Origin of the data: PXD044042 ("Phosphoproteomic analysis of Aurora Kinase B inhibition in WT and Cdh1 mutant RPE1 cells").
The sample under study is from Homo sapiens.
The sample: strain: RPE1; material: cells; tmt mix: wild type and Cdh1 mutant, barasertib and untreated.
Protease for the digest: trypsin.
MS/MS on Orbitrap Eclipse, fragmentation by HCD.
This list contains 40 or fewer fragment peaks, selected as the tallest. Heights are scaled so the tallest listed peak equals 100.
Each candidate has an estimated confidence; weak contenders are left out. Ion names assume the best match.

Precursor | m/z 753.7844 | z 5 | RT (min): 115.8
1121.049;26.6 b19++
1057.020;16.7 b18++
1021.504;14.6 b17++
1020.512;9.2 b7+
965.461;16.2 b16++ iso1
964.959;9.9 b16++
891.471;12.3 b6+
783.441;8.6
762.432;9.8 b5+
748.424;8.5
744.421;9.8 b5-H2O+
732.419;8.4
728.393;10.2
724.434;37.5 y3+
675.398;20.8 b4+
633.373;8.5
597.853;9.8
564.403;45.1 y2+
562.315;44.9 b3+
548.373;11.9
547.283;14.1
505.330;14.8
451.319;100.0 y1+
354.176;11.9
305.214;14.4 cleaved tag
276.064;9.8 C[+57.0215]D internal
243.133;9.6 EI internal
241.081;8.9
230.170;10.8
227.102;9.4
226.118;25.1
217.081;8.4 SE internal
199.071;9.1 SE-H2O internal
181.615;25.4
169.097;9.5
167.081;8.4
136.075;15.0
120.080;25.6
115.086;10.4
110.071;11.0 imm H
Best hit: [+304.2071]-GAEISEENSEGGLHVDLAQIIEAC[+57.0215]DVC[+57.0215]LK[+304.2071] (probable, 90%)
Share of listed intensity explained: 63%
Cleavages seen: 12 of 28
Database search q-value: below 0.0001
Protein: Eukaryotic translation initiation factor 3 subunit M (EIF3M, Q7L2H7)
Organism: Homo sapiens
Stretches of unproven order: G1-E3, N8-D16, I20-V26